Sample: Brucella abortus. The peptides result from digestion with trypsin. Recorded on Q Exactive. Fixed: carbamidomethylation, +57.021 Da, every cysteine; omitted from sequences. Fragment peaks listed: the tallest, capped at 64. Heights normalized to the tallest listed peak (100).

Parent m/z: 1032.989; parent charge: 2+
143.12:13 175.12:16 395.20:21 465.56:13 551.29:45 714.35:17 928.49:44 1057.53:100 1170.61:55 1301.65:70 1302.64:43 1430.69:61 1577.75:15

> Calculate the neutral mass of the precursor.
2063.963 Da, from (m/z − 1.00728) × 2.

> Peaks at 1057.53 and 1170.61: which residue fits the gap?
For a gap of 113.08, the match is leucine or isoleucine (L/I), with residue mass 113.08.

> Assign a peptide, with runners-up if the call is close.
AVDDSFEMIETLYGVGYR (prob. 99%)

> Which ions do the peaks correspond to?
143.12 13 a2
175.12 16 y1
395.20 21 y3
465.56 13 unassigned
551.29 45 y5
714.35 17 y6
928.49 44 y8
1057.53 100 y9
1170.61 55 y10
1301.65 70 y11
1302.64 43 unassigned
1430.69 61 y12
1577.75 15 y13

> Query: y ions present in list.
y1, y3, y5, y6, y8, y9, y10, y11, y12 and y13.